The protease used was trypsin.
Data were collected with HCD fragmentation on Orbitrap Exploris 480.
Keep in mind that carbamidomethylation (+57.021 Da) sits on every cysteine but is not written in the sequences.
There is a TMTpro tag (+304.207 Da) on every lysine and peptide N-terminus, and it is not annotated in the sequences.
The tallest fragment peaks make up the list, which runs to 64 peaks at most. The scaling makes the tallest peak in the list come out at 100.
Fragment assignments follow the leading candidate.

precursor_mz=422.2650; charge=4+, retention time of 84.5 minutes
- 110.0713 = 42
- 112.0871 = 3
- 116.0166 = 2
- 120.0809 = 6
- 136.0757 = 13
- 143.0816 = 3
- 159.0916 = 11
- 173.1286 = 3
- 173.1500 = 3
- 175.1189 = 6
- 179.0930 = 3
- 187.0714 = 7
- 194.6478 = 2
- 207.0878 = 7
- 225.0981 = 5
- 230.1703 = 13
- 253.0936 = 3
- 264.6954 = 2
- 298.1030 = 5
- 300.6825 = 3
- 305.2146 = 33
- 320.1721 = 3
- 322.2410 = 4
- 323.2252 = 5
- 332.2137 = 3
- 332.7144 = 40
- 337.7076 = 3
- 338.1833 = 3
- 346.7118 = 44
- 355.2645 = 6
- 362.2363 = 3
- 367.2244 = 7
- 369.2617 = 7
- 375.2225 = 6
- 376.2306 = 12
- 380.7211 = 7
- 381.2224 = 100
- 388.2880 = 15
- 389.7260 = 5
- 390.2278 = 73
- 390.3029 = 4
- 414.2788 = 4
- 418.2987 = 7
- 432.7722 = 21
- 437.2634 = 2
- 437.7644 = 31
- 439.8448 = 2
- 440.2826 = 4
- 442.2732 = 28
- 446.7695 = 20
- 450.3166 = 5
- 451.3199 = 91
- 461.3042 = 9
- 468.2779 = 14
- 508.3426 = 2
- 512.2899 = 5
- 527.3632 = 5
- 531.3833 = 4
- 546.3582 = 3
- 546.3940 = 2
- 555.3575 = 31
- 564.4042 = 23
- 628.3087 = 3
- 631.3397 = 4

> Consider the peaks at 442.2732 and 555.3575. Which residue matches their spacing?
Spacing 113.0843 -> leucine or isoleucine (L/I), residue mass 113.0841.

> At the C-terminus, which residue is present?
K = lysine.

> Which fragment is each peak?
imm(H) 110.0713, int. HS-H2O 207.0878, int. HS 225.0981, tag ion 305.2146, int. LHS-H2O 320.1721, b3-H2O++ 337.7076, int. LHS 338.1833, b3++ 346.7118, b4-H2O++ 381.2224, b4++ 390.2278, a1 414.2788, b5-H2O++ 437.7644, b1 442.2732, b5++ 446.7695, y1 451.3199, b6++ 512.2899, a2 527.3632, y2-H2O 546.3940, b2 555.3575, y2 564.4042

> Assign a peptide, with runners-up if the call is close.
HLHSIMVLK, probability 99%

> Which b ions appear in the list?
b1, b2, b3, b4, b5 and b6.

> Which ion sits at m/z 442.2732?
What appears at m/z 442.2732 is b1, namely the first residue (H), charge 1+.